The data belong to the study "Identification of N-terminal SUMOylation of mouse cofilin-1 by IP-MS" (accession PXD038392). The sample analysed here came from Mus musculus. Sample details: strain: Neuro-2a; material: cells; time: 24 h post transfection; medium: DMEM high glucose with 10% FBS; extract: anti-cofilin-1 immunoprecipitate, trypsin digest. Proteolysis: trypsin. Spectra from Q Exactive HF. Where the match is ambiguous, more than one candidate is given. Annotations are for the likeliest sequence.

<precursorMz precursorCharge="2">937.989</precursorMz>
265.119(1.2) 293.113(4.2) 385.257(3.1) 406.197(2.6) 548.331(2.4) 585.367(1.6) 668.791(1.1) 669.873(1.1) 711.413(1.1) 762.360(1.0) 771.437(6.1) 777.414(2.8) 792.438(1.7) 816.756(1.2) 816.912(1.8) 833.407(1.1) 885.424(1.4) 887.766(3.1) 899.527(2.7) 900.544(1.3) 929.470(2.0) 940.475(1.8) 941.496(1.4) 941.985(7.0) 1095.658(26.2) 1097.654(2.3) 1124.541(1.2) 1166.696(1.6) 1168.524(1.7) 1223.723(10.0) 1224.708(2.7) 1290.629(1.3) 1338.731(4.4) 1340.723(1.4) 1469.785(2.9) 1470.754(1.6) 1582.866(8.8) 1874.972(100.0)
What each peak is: a2 (265.119) | b2 (293.113) | y3 (385.257) | b3 (406.197) | y10++ (548.331) | y5 (585.367) | y13++ (669.873) | y7 (771.437) | y8 (899.527) | precursor-NH3++ (929.470) | y10 (1095.658) | y11 (1166.696) | y12 (1223.723) | y13 (1338.731) | y14 (1469.785) | y15 (1582.866) | precursor (1874.972)
Plausible peptides:
#1 YEIMDGAPVKGESIPIR: high, 99%
Elemental formula: C83H135N21O26S
Intensity explained: 82%
Species: Mus musculus
Precursor neutral mass: 1873.963 Da